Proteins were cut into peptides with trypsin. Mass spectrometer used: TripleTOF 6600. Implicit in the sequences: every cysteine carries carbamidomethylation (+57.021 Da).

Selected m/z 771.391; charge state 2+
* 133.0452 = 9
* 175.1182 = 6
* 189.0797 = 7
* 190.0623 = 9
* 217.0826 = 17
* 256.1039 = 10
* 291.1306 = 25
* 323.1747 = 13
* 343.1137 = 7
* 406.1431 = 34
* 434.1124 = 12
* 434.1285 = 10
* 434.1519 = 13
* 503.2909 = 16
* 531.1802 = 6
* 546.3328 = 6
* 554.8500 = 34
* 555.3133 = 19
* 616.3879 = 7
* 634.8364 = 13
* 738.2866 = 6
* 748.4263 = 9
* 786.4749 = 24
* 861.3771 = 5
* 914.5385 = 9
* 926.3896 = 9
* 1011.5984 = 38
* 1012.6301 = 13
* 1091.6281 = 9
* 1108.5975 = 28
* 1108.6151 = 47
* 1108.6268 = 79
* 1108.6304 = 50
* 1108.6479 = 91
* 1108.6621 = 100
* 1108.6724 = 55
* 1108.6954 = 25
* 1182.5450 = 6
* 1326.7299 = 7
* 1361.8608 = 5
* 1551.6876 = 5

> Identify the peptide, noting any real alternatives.
DTGCPPQGLLSLQR
Certainty: 0.99
Other possibilities: none

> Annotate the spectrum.
175.12: y1, 503.29: y4, 616.39: y5, 786.47: y7, 914.54: y8, 1011.60: y9, 1108.65: y10, 634.84: y11^2+, 217.08: b2, 434.13: b4, 531.18: b5, 926.39: b9, 1091.63: y10-17, 546.33: y10-17^2+, 738.29: b7-18, 189.08: a2, 406.14: a4, 323.17: PPQ internal, 133.05: immonium C(cam)